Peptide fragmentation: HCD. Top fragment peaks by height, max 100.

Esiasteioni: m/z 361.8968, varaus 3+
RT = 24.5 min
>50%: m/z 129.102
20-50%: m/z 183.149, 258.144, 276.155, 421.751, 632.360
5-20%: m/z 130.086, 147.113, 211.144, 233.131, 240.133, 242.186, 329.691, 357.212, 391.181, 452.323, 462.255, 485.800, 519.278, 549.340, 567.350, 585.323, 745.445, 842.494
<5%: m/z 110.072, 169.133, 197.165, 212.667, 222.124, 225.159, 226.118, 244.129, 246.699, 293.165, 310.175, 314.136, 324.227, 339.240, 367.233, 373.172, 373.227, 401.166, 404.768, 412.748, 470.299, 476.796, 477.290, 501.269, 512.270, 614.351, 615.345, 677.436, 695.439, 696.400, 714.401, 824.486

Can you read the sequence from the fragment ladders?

Given a precursor m/z of 361.8968 and a charge of 3+, the neutral mass equals 1082.669 Da.

Starting from water plus a proton (19.018), the y series reads from the C-terminus:
y1 147.113: +128.095 = K
y2 276.155: +129.042 = E
y3 391.181: +115.026 = D
y4 519.278: +128.097 = K
y5 632.360: +113.082 = L/I
y6 745.445: +113.085 = L/I
y7 842.494: +97.049 = P
The whole peptide (MH+) lies 241.18 above the last y ion, matching a gap that may be K + L/I (this step gives no order)

b series (read from the N-terminus; start 1.007, a proton):
b2 242.186: +241.179 = a gap that may be K + L/I (this step gives no order)
b3 339.240: +97.054 = P
b4 452.323: +113.083 = L/I

Putting the steps together: <gap 241.179>PLLKDEK. This is not a full sequence. L stands for leucine or isoleucine, which have the same mass.

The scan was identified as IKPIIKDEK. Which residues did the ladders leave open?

- IK: calculated 241.179, observed 241.179
The peptide's calculated mass is 1082.670 Da.

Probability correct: 0.99
Annotated peaks: y1+ at 147.113 | y2+ at 276.155 | y3+ at 391.181 | y4+ at 519.278 | y5+ at 632.360 | y6+ at 745.445 | y6++ at 373.227 | y7+ at 842.494 | y7++ at 421.751 | y8++ at 485.800 | b2+ at 242.186 | b3+ at 339.240 | b4+ at 452.323 | b7++ at 404.768 | y1-H2O+ at 129.102 | y1-NH3+ at 130.086 | y2-H2O+ at 258.144 | y3-H2O+ at 373.172 | y4-H2O+ at 501.269 | y5-H2O+ at 614.351 | y7-H2O+ at 824.486 | y7-H2O++ at 412.748 | y8-H2O++ at 476.796 | y8-NH3++ at 477.290 | b2-NH3+ at 225.159 | int(PI-CO) at 183.149 | int(PI) at 211.144 | int(KD) at 244.129 | int(PII) at 324.227 | int(IKD) at 357.212 | int(IIKD) at 470.299 | int(PIIKD) at 567.350